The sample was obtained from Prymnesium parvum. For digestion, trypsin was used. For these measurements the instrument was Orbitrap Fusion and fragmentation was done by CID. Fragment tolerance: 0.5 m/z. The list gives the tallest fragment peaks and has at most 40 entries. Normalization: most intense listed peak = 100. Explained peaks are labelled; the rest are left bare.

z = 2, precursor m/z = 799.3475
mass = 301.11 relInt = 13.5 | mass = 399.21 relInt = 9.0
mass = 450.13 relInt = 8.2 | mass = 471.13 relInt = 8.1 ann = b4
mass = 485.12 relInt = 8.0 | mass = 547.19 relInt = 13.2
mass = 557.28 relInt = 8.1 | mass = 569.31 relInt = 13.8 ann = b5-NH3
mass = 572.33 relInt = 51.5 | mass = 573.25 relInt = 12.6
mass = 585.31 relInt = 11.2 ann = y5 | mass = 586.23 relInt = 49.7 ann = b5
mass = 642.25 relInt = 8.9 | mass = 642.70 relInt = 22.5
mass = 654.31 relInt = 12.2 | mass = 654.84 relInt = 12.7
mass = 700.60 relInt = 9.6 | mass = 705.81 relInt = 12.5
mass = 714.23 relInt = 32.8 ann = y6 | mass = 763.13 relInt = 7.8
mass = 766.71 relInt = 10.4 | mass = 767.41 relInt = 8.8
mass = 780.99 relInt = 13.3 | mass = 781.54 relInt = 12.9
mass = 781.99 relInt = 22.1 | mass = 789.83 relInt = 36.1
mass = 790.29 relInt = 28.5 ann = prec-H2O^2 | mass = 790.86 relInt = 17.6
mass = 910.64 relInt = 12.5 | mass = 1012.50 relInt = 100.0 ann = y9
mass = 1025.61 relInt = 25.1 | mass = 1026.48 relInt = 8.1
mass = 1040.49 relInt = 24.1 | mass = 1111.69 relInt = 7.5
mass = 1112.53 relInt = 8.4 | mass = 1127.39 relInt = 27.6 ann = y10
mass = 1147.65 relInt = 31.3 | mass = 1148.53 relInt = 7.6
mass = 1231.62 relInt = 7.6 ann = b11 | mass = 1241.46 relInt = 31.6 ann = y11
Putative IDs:
1) VAWNDPSNEAM(ox)GYK | high, 90%
Matched intensity: 41% | Cleavages seen: 6 of 13 | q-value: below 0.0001 | Taxon: Prymnesium parvum | Neutral mass: 1596.680 Da